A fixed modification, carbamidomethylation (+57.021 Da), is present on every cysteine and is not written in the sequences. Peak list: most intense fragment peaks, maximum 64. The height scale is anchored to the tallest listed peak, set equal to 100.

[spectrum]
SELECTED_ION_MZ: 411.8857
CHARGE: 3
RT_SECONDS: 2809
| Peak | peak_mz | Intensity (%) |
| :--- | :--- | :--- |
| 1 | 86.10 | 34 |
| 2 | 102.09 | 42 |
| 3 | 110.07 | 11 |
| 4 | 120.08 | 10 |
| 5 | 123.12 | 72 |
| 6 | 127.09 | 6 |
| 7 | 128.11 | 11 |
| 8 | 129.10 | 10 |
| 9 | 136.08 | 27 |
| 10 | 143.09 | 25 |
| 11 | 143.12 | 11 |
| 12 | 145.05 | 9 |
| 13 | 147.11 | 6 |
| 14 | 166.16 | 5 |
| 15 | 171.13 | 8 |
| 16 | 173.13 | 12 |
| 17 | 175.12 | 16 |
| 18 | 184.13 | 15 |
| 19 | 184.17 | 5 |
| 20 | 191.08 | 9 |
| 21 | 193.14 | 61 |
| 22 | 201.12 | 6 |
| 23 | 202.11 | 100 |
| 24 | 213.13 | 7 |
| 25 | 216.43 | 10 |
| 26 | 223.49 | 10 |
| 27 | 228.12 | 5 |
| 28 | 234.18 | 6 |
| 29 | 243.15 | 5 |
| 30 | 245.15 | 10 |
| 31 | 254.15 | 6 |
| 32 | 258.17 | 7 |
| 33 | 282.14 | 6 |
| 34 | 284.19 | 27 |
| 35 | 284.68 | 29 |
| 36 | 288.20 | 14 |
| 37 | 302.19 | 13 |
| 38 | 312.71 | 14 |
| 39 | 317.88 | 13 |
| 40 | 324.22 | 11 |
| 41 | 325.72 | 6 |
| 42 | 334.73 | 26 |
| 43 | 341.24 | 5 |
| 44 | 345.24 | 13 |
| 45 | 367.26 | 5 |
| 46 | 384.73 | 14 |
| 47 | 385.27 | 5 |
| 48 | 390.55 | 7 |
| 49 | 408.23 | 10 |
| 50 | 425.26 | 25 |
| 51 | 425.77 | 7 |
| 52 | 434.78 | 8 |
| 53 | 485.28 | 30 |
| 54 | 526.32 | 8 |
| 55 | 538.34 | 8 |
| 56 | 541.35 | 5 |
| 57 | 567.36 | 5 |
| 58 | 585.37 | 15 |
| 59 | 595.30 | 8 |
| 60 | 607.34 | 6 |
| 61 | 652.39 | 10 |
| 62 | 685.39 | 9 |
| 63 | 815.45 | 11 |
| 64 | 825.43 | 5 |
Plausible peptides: {"M[+15.9949]ASLYNIHLR": "99%"}
Formula: C54H88N16O15S; Calculated monoisotopic mass: 1232.6336 Da; Error: +1.4 ppm; Explained intensity: 20%; Bonds covered: 6 of 9; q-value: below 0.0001; Protein match: Molybdenum cofactor sulfurase (Mocos, Q14CH1); Species: Mus musculus; Neutral mass: 1232.635 Da; Residues whose order the peaks leave open: M1-L4
Fragment matches:
- L/I immonium, 86.10
- H immonium, 110.07
- Y immonium, 136.08
- y1, 175.12
- a2, 191.08
- y3++, 213.13
- y2, 288.20
- prec-CH4SO+++, 390.55
- y6++, 408.23
- y3, 425.26
- y4, 538.34
- y5, 652.39
- y6, 815.45

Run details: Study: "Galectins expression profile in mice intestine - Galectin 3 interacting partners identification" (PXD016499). Organism: Mus musculus. The sample: strain: C57BL/6; material: jejunum enterocytes. Proteins were digested with trypsin. The fragments were produced by HCD.